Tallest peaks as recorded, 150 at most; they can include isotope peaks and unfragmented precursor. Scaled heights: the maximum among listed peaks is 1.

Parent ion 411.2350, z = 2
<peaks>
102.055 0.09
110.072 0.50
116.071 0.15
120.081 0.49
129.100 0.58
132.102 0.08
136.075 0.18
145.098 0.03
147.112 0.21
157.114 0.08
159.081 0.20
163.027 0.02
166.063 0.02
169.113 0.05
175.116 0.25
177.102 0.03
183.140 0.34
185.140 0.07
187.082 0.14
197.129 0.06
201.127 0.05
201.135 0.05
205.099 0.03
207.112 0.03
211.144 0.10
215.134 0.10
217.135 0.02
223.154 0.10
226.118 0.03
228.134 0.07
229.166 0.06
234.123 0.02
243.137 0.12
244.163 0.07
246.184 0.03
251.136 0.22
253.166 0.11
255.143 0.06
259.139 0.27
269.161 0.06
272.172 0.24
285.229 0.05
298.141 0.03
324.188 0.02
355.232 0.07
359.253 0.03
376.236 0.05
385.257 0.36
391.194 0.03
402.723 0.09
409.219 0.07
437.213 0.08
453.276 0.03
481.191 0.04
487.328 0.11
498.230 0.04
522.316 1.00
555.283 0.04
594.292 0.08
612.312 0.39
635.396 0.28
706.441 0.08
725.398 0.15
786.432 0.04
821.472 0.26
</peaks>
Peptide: DALHLPR
Estimated confidence: very high
Not ruled out: none in contention
Mass error: -0.1 ppm | Matched intensity: 34% | Cleavages seen: 6 of 6 | Peptide ends: one end was not made by the enzyme
Marked peaks: y4 at 522.316, immonium H at 110.072, y3 at 385.257, y5 at 635.396, y1 at 175.116, y2 at 272.172, prec-NH3^2 at 402.723, y6 at 706.441, b4 at 437.213, a4 at 409.219, y2-NH3 at 255.143

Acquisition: The protein sample was treated with trypsin for digestion.